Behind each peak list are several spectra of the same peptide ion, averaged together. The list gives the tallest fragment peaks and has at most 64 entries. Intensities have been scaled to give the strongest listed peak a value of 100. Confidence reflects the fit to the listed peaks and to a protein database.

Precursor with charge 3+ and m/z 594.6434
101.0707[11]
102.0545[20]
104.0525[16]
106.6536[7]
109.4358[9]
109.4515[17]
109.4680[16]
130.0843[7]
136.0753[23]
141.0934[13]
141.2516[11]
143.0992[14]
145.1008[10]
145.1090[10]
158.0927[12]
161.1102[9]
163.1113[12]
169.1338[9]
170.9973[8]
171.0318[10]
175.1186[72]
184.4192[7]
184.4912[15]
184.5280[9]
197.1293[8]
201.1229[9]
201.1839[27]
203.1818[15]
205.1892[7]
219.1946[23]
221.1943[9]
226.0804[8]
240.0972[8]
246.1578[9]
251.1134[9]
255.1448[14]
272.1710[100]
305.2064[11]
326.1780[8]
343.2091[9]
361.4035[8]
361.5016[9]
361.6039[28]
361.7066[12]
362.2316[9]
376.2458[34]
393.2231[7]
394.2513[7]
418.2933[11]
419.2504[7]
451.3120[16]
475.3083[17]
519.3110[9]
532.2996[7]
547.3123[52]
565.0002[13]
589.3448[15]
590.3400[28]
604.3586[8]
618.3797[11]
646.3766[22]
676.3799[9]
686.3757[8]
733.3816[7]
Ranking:
#1 [iTRAQ8plex]-GGQVMEQ[Deamidated]ASPVFAR | 0.99
Modified residues: an iTRAQ 8-plex tag on the N-terminus and deamidation on Q7
Formula: C70[13C]7H124N21[15N]O24S
Calculated mass: 1780.9085 Da
Bond coverage: 9 of 13
From protein: Methionine--tRNA ligase, chloroplastic/mitochondrial (OVA1, Q9M2T9)
Order not fixed by the main ion series: M5-A8, P10-V11
Identified fragments: 175.1186 = y1 +R; 246.1578 = y2 +A; 393.2231 = y3 +F; 589.3448 = y5 +PV; 676.3799 = y6 +S; 362.2316 = b1 +[iTRAQ8plex]-G; 419.2504 = b2 +G; 547.3123 = b3 +Q; 646.3766 = b4 +V; 158.0927 = y1-17; 519.3110 = a3; 618.3797 = a4; 101.0707 = Q immonium; 102.0545 = E immonium; 104.0525 = M immonium; 305.2064 = whole tag

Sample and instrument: Sample: Arabidopsis thaliana. Fragmentation was carried out by HCD.